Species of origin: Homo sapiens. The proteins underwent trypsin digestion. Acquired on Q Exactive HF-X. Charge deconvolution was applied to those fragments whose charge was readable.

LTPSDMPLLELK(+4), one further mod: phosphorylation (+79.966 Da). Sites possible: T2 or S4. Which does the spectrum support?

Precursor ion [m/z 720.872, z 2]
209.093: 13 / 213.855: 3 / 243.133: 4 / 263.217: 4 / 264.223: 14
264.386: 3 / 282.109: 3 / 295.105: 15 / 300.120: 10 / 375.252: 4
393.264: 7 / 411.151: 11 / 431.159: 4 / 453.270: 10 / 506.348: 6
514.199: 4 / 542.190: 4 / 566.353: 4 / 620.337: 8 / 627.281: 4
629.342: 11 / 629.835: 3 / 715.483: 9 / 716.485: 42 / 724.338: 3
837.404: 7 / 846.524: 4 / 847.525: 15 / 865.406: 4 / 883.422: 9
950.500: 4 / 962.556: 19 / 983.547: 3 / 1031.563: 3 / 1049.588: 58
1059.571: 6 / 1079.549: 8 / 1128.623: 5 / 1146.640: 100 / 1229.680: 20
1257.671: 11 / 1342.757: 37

The answer is T2, corresponding to LT(ph)PSDMPLLELK(+4). Agreement with b2 at 295.105, y9 at 1049.588 and y10 at 1146.640 is found for T2 but not for S4.

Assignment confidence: very high
Annotation:
y10	1146.640
y9	1049.588
y6	716.485
y11-H3PO4	1229.680
y8	962.556
b2	295.105
y7	847.525
y2	264.223
internal PSD	300.120
internal PLLE	453.270
b10-H3PO4	1079.549
y3	393.264
y4	506.348
y10-H2O	1128.623
b6-H3PO4	627.281
y3-H2O	375.252
internal LE	243.133
internal PSDM	431.159
internal PLLEL	566.353
b9-H3PO4	950.500
y9-H2O	1031.563
b7-H3PO4	724.338
internal PSD-H2O	282.109